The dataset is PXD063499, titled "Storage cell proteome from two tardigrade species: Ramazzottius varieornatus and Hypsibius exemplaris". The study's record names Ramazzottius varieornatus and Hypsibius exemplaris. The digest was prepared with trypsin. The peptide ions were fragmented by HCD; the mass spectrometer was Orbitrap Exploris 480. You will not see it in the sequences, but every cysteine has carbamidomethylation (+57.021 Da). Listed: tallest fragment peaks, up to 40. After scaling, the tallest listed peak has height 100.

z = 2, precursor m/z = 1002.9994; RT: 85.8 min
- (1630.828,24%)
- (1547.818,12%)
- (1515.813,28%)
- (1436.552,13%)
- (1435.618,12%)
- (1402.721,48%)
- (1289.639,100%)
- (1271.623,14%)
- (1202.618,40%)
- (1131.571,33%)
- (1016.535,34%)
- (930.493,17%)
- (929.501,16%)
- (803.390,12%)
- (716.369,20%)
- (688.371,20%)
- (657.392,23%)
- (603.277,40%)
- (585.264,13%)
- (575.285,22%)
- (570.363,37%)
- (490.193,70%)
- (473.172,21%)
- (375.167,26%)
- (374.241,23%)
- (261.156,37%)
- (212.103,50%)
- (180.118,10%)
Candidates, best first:
1. PNYDLLSADSGTNSPVINK [almost certain]
Precursor mass error: +2.1 ppm | Bonds covered: 13 of 18 | Protein: Tectonic domain-containing protein (RvY_12635-1, A0A1D1VM63) | Residues: 290-308 | Taxon: Ramazzottius varieornatus | Neutral mass: 2003.984 Da
Identified fragments:
m/z 212.10: b2
m/z 261.16: y2
m/z 374.24: y3
m/z 375.17: b3
m/z 473.17: b4-NH3
m/z 490.19: b4
m/z 570.36: y5
m/z 575.29: a5
m/z 585.26: b5-H2O
m/z 603.28: b5
m/z 657.39: y6
m/z 688.37: a6
m/z 716.37: b6
m/z 803.39: b7
m/z 929.50: y9
m/z 1016.54: y10
m/z 1131.57: y11
m/z 1202.62: y12
m/z 1271.62: y13-H2O
m/z 1289.64: y13
m/z 1402.72: y14
m/z 1435.62: b14
m/z 1515.81: y15
m/z 1630.83: y16